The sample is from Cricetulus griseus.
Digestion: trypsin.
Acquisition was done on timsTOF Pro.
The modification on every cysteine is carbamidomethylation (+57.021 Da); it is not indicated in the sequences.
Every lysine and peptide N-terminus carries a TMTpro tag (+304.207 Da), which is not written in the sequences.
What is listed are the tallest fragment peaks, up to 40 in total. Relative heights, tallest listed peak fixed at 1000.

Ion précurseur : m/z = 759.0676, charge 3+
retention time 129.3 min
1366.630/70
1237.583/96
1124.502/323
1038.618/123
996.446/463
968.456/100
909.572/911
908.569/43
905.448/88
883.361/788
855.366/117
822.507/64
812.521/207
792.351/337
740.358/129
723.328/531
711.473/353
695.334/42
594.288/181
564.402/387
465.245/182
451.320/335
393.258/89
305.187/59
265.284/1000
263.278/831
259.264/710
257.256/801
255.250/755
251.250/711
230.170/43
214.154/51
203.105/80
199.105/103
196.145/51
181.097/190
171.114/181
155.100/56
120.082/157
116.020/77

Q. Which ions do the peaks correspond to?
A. 909.57 y5, 883.36 b4, 723.33 b3, 996.45 b5, 564.40 y2, 711.47 y3, 451.32 y1, 1124.50 b6, 812.52 y4, 465.25 b1, 594.29 b2, 120.08 Imm-F, 1038.62 y6, 855.37 a4, 968.46 a5, 1237.58 b7, 1366.63 b8, 695.33 a3

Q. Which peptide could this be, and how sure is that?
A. CEECIQLEPTFIK 0.99

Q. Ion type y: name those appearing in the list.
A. y1, y2, y3, y4, y5 and y6.

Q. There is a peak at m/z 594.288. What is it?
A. The signal at m/z 594.288 corresponds to b2, namely the first 2 residues (CE), charge 1+.

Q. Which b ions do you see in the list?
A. b1, b2, b3, b4, b5, b6, b7 and b8.